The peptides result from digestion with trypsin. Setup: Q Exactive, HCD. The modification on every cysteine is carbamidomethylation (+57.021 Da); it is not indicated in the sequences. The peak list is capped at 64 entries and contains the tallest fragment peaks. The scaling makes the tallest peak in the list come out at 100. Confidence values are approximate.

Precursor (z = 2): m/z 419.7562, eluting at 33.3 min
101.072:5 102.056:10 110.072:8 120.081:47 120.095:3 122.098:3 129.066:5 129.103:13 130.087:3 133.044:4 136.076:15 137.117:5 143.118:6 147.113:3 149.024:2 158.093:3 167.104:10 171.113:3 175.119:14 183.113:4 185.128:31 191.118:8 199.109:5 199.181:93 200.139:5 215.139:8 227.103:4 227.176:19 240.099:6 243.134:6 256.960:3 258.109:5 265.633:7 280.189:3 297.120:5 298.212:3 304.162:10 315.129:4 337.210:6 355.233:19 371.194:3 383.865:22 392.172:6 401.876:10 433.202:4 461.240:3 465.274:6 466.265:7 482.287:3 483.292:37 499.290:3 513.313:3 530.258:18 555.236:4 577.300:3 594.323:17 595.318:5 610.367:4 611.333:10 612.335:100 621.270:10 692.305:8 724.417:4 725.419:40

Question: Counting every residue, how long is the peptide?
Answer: Residues: 7.

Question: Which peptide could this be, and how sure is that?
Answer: LLEQGLR(+10)
Confidence in the match: firm, 99%

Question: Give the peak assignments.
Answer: 185.128 y1; 298.212 y2; 355.233 y3; 483.292 y4; 612.335 y5; 725.419 y6; 227.176 b2; 594.323 y5-18; 466.265 b4-18; 199.181 a2; 143.118 GL-28 internal; 171.113 GL internal; 215.139 LE-28 internal; 240.099 EQ-18 internal; 243.134 LE internal; 258.109 EQ internal; 297.120 EQG-18 internal; 315.129 EQG internal; 371.194 LEQ internal; 101.072 imm Q; 102.056 imm E

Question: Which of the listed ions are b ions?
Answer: b2.

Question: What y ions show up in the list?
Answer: y1, y2, y3, y4, y5 and y6.

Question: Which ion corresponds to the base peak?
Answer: The peak at m/z 612.335 is y5: the last 5 residues (EQGLR), charge 1+.